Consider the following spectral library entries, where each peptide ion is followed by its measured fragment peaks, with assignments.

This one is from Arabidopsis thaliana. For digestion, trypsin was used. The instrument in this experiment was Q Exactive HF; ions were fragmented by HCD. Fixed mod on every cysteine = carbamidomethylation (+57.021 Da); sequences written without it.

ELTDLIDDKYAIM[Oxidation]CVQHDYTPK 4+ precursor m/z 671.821
102.055 12 a1+
120.081 15
129.066 8
129.102 45 y1-H2O+
136.076 25 Imm-Y
147.113 12 y1+
171.076 9
175.119 8
189.087 12 internal-TD-CO
197.129 62
199.181 18
201.123 21 internal-DL-CO
215.139 100 a2+
217.082 50 internal-TD
225.124 30 b2-H2O+
226.120 9
226.156 17 y2-H2O+
229.119 21 internal-DL
243.134 21 b2+
244.132 9
244.165 76 y2+
277.119 10
301.968 14
308.160 14
326.171 32 b3-H2O+
330.166 32 internal-LTD
345.214 10 y3+
359.158 9 internal-DDK
369.140 16
377.183 13
387.151 8
395.194 9
423.187 40
441.198 66 b4-H2O+
508.275 20 y4+
526.286 10
554.283 17 b5-H2O+
623.302 11 y5+
628.961 15 y15+++
645.970 9
647.782 18 y10++
661.632 8
667.294 29 y16+++
683.664 10
704.324 15 y11++
704.993 29 y17+++
718.860 10
739.845 16 y12++
740.341 17 y12++ M+1
742.692 24 y18+++
760.365 20 y6+
781.032 15 y19+++
781.369 27 y19+++ M+1
814.712 16 y20+++
821.383 27 y13++
845.477 24
885.920 10
888.426 16 y7+
958.554 15
968.445 8 y16-CH4SO++
1000.451 17 y16++
1056.985 9 y17++
1147.516 9 y9+
1148.551 11
Certainty: almost certain

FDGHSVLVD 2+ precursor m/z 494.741
110.072 63 Imm-H
114.085 5
120.081 86 Imm-F
129.102 24
130.087 11
134.045 31 y1+
136.076 100
143.081 5
147.112 11
175.119 31
185.166 9
215.101 5 y2-H2O+
218.150 9
233.114 25 y2+
235.144 28
249.122 6
251.102 27
251.149 5
253.093 10
284.173 6
290.148 6
301.946 23
364.691 6
406.211 6
423.201 10
490.224 8
512.254 20
581.286 8
603.313 7
604.307 6
609.300 24
611.297 26
625.270 9 b6-H2O+
643.282 28 b6+
669.345 6
682.331 11
710.332 8
738.363 9 b7-H2O+
756.368 54 b7+
777.317 10
781.405 9
849.499 6
896.420 19
Certainty: almost certain